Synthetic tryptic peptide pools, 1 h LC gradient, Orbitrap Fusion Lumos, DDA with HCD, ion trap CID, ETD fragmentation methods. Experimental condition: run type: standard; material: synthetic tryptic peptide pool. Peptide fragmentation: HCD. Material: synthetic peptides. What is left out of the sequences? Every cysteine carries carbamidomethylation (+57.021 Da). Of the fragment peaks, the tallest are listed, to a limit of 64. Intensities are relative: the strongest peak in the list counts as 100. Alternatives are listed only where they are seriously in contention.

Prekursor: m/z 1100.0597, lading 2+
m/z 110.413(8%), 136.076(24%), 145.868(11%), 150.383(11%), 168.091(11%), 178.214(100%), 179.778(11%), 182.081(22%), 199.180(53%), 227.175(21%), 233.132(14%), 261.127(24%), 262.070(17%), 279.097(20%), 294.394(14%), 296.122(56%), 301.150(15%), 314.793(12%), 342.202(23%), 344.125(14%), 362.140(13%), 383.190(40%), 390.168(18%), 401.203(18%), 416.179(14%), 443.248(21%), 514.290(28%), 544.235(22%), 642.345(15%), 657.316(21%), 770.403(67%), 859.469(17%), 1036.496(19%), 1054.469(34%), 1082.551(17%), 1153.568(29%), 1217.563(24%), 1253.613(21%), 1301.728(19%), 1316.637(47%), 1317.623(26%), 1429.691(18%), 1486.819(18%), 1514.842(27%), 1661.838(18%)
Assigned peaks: y(1) +Y 182.081, y(2) +N 296.122, y(8) 1054.469, y(9) +Y 1217.563, y(10) +V 1316.637, y(11) +I 1429.691, b(2) +LL 227.175, b(3) +D 342.202, b(4) +T 443.248, b(5) +A 514.290, b(6) +Q 642.345, b(7) +Q 770.403, b(11) 1301.728, b(13) +NV 1514.842, b(14) +M(ox) 1661.838, y(2)-NH3 279.097, y(8)-H2O 1036.496, y(9)-CH4SO 1153.568, a(2) 199.180, a(13) 1486.819, internal M(ox)L-CO 233.132, internal M(ox)L 261.127, internal TAQ 301.150, internal M(ox)LE 390.168, internal LDTA 401.203, internal DTAQ 416.179, Y immonium 136.076, y(10) isotope 1317.623
Top candidate: LLDTAQQIVYRNVM(ox)LENY
P(correct): 99%
PTMs: oxidation on M14; Chemical formula: C97H155N25O31S; Theoretical neutral mass: 2198.1042 Da; Share of listed intensity explained: 67%; Backbone bonds with an ion: 14 of 17; Order not shown by the fragments: N12-V13, L15-E16